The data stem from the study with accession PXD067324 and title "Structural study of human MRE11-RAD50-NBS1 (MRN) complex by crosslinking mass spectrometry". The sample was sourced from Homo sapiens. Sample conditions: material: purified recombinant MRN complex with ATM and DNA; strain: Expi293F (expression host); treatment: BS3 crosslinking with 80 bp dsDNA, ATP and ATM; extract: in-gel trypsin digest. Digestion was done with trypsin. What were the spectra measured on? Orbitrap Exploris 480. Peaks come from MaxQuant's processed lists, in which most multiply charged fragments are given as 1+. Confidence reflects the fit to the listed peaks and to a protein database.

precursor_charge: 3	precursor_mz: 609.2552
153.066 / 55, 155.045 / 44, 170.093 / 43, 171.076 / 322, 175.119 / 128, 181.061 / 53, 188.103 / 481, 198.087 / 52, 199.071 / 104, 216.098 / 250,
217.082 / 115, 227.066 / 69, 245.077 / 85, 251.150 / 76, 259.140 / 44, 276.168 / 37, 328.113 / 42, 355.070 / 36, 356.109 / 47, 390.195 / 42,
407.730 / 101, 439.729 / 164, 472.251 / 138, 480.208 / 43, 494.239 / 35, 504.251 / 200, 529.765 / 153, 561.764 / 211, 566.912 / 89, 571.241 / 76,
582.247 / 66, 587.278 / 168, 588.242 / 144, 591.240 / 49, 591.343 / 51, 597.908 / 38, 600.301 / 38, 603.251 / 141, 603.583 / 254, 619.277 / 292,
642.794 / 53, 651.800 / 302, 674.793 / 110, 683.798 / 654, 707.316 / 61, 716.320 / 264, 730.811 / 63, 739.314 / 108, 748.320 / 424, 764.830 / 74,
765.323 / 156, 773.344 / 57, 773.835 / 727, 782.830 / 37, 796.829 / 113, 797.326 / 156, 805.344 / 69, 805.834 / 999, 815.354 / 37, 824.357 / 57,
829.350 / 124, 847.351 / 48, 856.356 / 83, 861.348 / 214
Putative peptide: NTN[Deamidated]EEDDEVREAM[Oxidation]TR
Estimated confidence: confident
PTMs: deamidation on N3 and oxidation on M13; Molecular formula: C69H112N22O34S; Theoretical neutral mass: 1824.7432 Da; Precursor error: +0.3 ppm; Bond coverage: 12 of 14; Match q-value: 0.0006; From protein: Double-strand break repair protein MRE11 (MRE11, P49959); Position in protein: 511-525; Taxon: Homo sapiens
Marked peaks: 805.834: y13²⁺, 773.835: y13-CH4SO²⁺, 683.798: y11²⁺, 188.103: a2, 748.320: y12²⁺, 651.800: y11-CH4SO²⁺, 619.277: y10²⁺, 716.320: y12-CH4SO²⁺, 603.583: prec-NH3³⁺, 216.098: b2, 561.764: y9²⁺, 504.251: y8²⁺, 587.278: y10-CH4SO²⁺, 439.729: y7²⁺, 797.326: y13-NH3²⁺, 529.765: y9-CH4SO²⁺, 603.251: prec-H2O³⁺, 472.251: y8-CH4SO²⁺, 175.119: y1, 217.082: int. TN[Deamidated], 796.829: y13-H2O²⁺, 674.793: y11-H2O²⁺, 739.314: y12-H2O²⁺, 199.071: b2-NH3, 407.730: y7-CH4SO²⁺, 245.077: int. N[Deamidated]E, 856.356: y14²⁺, 571.241: y14³⁺, 227.066: int. N[Deamidated]E-H2O, 824.357: y14-CH4SO²⁺, 198.087: b2-H2O, 847.351: y14-H2O²⁺, 259.140: y2-NH3, 390.195: y6²⁺, 276.168: y2, 494.239: y4